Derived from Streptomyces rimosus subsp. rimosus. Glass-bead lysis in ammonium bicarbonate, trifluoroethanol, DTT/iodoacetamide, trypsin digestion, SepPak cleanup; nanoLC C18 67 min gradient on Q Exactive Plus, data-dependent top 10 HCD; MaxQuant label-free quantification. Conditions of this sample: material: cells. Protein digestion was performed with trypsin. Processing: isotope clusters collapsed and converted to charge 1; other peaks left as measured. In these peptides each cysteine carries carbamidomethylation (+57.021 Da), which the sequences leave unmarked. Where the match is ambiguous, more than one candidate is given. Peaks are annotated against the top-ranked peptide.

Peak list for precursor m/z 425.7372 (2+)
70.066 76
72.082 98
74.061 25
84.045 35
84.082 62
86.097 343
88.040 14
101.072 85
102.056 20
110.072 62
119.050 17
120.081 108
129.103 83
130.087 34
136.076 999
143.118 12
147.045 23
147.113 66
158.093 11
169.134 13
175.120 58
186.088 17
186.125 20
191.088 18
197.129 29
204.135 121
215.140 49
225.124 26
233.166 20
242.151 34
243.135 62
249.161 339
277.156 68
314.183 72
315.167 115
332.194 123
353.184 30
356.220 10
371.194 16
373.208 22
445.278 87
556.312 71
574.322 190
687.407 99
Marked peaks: 147.113: y1, 204.135: y2, 332.194: y3, 445.278: y4, 574.322: y5, 687.407: y6, 277.156: b2, 129.103: y1-H2O, 130.087: y1-NH3, 186.125: y2-H2O, 314.183: y3-H2O, 315.167: y3-NH3, 556.312: y5-H2O, 249.161: a2, 158.093: int QG-CO, 186.088: int QG, 215.140: int LE-CO, 225.124: int LE-H2O, 242.151: int IQ, 243.135: int LE, 353.184: int EIQ-H2O, 356.220: int LEI, 371.194: int EIQ, 84.045: imm. E-H2O, 84.082: imm. K-NH3, 86.097: imm. L/I, 101.072: imm. Q, 102.056: imm. E, 136.076: imm. Y
Possible peptides:
1. YLEIQGK (99%)
PTMs: none
Calculated monoisotopic mass: 849.4596 Da
Precursor mass error: +0.3 ppm
Share of listed intensity explained: 85%
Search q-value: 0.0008
Precursor neutral mass: 849.460 Da